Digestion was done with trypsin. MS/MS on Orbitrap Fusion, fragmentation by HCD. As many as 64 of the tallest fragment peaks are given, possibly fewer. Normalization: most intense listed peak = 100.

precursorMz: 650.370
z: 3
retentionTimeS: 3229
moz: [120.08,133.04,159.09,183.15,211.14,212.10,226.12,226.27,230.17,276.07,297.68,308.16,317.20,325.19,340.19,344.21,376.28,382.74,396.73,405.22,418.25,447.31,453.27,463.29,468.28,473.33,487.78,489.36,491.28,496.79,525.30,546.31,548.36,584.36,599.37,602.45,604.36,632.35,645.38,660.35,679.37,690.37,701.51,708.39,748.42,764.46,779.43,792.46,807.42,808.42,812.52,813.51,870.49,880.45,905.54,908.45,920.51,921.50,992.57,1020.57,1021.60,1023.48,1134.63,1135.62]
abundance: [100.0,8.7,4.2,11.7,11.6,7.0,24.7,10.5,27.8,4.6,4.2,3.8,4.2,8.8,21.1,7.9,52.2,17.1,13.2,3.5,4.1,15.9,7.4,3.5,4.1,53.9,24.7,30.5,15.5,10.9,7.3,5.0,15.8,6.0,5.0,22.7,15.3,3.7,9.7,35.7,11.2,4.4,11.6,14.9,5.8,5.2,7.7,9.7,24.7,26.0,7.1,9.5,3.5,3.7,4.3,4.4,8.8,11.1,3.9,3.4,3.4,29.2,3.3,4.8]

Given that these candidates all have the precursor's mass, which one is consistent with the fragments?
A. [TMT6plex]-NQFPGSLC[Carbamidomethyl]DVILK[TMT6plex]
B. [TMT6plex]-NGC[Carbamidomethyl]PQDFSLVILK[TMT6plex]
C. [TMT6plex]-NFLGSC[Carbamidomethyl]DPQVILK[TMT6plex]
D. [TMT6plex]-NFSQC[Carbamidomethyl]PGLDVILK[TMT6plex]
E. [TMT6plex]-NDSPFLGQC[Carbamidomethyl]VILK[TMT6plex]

C fits best.

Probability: 0.99
Fragment matches: 120.08 = imm(F); 133.04 = imm(C(cam)); 230.17 = whole tag; 325.19 = PQV internal; 344.21 = b1; 376.28 = y1; 405.22 = FLGS internal; 463.29 = a2; 489.36 = y2; 491.28 = b2; 602.45 = y3; 604.36 = b3; 701.51 = y4; 748.42 = b5; 880.45 = a6; 908.45 = b6; 1023.48 = b7